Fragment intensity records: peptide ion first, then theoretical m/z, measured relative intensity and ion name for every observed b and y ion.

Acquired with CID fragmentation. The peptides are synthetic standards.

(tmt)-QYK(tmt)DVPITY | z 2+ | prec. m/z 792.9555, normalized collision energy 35
283.129 = 300 "y2"
358.229 = 300 "b1"
493.266 = 1100 "y4"
497.292 = 10000 "b4++"
521.292 = 200 "b2"
532.813 = 400 "y7++"
546.826 = 5298 "b5++"
592.334 = 800 "y5"
595.353 = 2300 "b6++"
651.895 = 7402 "b7++"
702.419 = 4800 "b8++"
878.550 = 100 "b3"
993.577 = 2900 "b4"
1064.619 = 500 "y7"
1092.645 = 3999 "b5"
1227.682 = 400 "y8"
1302.782 = 200 "b7"

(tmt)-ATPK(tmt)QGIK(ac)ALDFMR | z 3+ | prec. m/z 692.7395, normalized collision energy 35
301.207 = 500 "b1"
376.692 = 600 "y6++"
402.255 = 500 "b2"
428.786 = 300 "b4++"
453.228 = 3501 "y3"
492.816 = 800 "b5++"
521.326 = 900 "b6++"
568.255 = 200 "y4"
577.869 = 1400 "b7++"
662.921 = 1500 "b8++"
681.339 = 300 "y5"
698.440 = 1000 "b9++"
752.376 = 500 "y6"
754.982 = 500 "b10++"
789.455 = 200 "y11++"
812.495 = 10000 "b11++"
837.982 = 2100 "y12++"
856.566 = 100 "b4"
886.030 = 1100 "b12++"
888.506 = 1100 "y13++"
922.482 = 700 "y7"
951.550 = 900 "b13++"
1035.566 = 100 "y8"
1092.587 = 400 "y9"
1154.730 = 100 "b7"
1220.646 = 100 "y10"

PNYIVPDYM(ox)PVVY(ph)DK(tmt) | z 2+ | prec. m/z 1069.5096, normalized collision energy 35
375.166 = 1400 "b3"
376.276 = 2700 "y1"
488.250 = 1300 "b4"
491.303 = 200 "y2"
587.319 = 2600 "b5"
588.782 = 1100 "y7++"
670.314 = 200 "y8++"
684.372 = 200 "b6"
734.332 = 700 "y3"
776.354 = 700 "y10++"
799.398 = 400 "b7"
825.888 = 1000 "y11++"
833.401 = 600 "y4"
932.469 = 600 "y5"
962.462 = 500 "b8"
963.962 = 600 "y13++"
1020.983 = 10000 "y14++"
1029.522 = 5400 "y6"
1109.497 = 800 "b9"
1176.557 = 900 "y7"
1305.618 = 200 "b11"
1339.621 = 1000 "y8"
1404.687 = 300 "b12"
1454.648 = 700 "y9"
1551.700 = 7002 "y10"
1650.769 = 800 "y11"
1762.743 = 200 "b14"
1763.853 = 400 "y12"

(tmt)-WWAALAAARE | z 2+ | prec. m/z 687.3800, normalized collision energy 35
304.162 = 300 "y2"
315.682 = 100 "y6++"
375.199 = 300 "y3"
386.719 = 200 "y8++"
416.250 = 2900 "b1"
446.236 = 400 "y4"
479.759 = 100 "y9++"
517.273 = 900 "y5"
602.329 = 2100 "b2"
613.853 = 3201 "b9++"
630.357 = 10000 "y6"
673.366 = 2200 "b3"
701.394 = 1500 "y7"
744.403 = 2800 "b4"
772.431 = 3301 "y8"
857.487 = 2200 "b5"
928.524 = 2100 "b6"
958.510 = 5498 "y9"
999.561 = 1300 "b7"
1070.599 = 500 "b8"

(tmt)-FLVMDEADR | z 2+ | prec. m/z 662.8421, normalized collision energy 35
290.146 = 100 "y2"
361.183 = 1700 "y3"
377.239 = 1899 "b1"
490.323 = 10000 "b2"
589.391 = 2200 "b3"
605.253 = 500 "y5"
720.432 = 1100 "b4"
736.293 = 1200 "y6"
835.361 = 10000 "y7"
948.445 = 2100 "y8"
964.501 = 2100 "b6"
1035.538 = 700 "b7"
1150.565 = 4099 "b8"

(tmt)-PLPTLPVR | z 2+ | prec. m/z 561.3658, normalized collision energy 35
175.119 = 1400 "y1"
327.223 = 300 "b1"
371.240 = 1000 "y3"
440.307 = 6001 "b2"
484.324 = 600 "y4"
537.360 = 100 "b3"
585.372 = 300 "y5"
638.407 = 2400 "b4"
682.425 = 10000 "y6"
751.492 = 7598 "b5"
795.509 = 1100 "y7"
848.544 = 500 "b6"
947.613 = 4199 "b7"

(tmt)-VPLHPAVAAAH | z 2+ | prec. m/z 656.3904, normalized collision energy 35
227.114 = 400 "y2"
298.151 = 200 "y3"
329.239 = 2100 "b1"
369.188 = 400 "y4"
387.247 = 200 "b5++"
422.766 = 1300 "b6++"
426.291 = 200 "b2"
468.257 = 400 "y5"
472.300 = 2300 "b7++"
492.275 = 200 "y10++"
507.819 = 4900 "b8++"
539.294 = 600 "y6"
543.337 = 10000 "b9++"
578.856 = 8501 "b10++"
636.346 = 1700 "y7"
676.434 = 2300 "b4"
773.487 = 300 "b5"
844.524 = 500 "b6"
943.593 = 1100 "b7"
983.542 = 3999 "y10"
1014.630 = 700 "b8"
1085.667 = 1000 "b9"
1156.704 = 3201 "b10"